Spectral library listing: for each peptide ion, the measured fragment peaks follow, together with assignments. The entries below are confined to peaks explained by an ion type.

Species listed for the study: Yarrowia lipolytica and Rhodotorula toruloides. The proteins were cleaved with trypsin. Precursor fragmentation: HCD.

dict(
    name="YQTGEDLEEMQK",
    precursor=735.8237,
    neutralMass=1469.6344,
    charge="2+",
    peaks=[(1290.541, 9, "y11-NH3"), (1179.503, 100, "y10"), (1078.462, 32, "y9"), (1021.447, 9, "y8"), (892.393, 15, "y7"), (777.379, 8, "y6"), (664.293, 13, "y5"), (535.249, 13, "y4"), (292.127, 37, "b2"), (275.100, 14, "b2-NH3"), (147.111, 12, "y1"), (136.074, 61, "Imm-Y"), (129.101, 8, "y1-H2O")]
)
Conf.: 0.99

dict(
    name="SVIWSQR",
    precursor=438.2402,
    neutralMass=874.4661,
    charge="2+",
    peaks=[(788.437, 1, "y6"), (689.373, 95, "y5"), (672.346, 2, "y5-NH3"), (671.356, 1, "y5-H2O"), (576.288, 100, "y4"), (559.263, 4, "y4-NH3"), (558.283, 3, "y4-H2O"), (486.269, 1, "b4"), (390.209, 37, "y3"), (373.184, 3, "y3-NH3"), (345.189, 10, "y5²⁺"), (336.184, 2, "y5-H2O²⁺"), (303.176, 3, "y2"), (300.170, 5, "int(IW)"), (286.151, 2, "y2-NH3"), (280.134, 3, "y4-NH3²⁺"), (272.174, 6, "int(IW-CO)"), (216.097, 1, "int(SQ)"), (187.107, 30, "b2"), (175.118, 6, "y1"), (159.112, 78, "a2"), (159.091, 3, "Imm-W")]
)
Conf.: 0.99

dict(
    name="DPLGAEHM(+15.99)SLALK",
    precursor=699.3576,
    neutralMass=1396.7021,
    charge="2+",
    peaks=[(1251.601, 9, "b12"), (1185.621, 8, "y11"), (1138.519, 15, "b11"), (1121.625, 4, "y11-CH4SO"), (1072.543, 41, "y10"), (1067.491, 4, "b10"), (1015.522, 12, "y9"), (1008.542, 16, "y10-CH4SO"), (951.521, 4, "y9-CH4SO"), (944.485, 11, "y8"), (880.483, 5, "y8-CH4SO"), (815.443, 11, "y7"), (751.443, 7, "y7-CH4SO"), (720.331, 5, "b7"), (690.351, 22, "prec-H2O²⁺"), (678.382, 5, "y6"), (667.358, 59, "prec-CH4SO²⁺"), (641.844, 100, "y12²⁺"), (609.845, 29, "y12-CH4SO²⁺"), (593.318, 14, "y11²⁺"), (583.271, 8, "b6"), (569.764, 8, "b11²⁺"), (561.320, 5, "y11-CH4SO²⁺"), (536.776, 20, "y10²⁺"), (454.228, 8, "b5"), (383.191, 9, "b4"), (331.234, 6, "y3"), (326.170, 9, "b3"), (308.160, 5, "b3-H2O"), (260.196, 11, "y2"), (213.086, 13, "b2"), (185.091, 10, "a2"), (147.112, 14, "y1"), (130.085, 4, "y1-NH3"), (129.101, 7, "y1-H2O")]
)
Conf.: 0.99

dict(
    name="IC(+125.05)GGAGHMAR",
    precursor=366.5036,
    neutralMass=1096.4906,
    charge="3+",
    peaks=[(756.355, 67, "y8"), (699.334, 60, "y7"), (642.313, 31, "y6"), (571.276, 100, "y5"), (514.254, 38, "y4"), (492.710, 71, "y9²⁺"), (484.196, 37, "y9-NH3²⁺"), (397.167, 7, "int(AGHM)"), (378.681, 85, "y8²⁺"), (377.196, 75, "y3"), (360.169, 7, "y3-NH3"), (350.170, 36, "y7²⁺"), (343.106, 51, "int(C(+125.05)GG)"), (321.659, 26, "y6²⁺"), (314.152, 21, "a2"), (286.141, 46, "y5²⁺"), (286.084, 36, "int(C(+125.05)G)"), (258.089, 30, "int(C(+125.05)G-CO)"), (257.630, 53, "y4²⁺"), (246.155, 33, "y2"), (195.086, 14, "int(GH)"), (175.118, 46, "y1"), (158.091, 8, "y1-NH3"), (110.070, 29, "Imm-H")]
)
Conf.: 0.99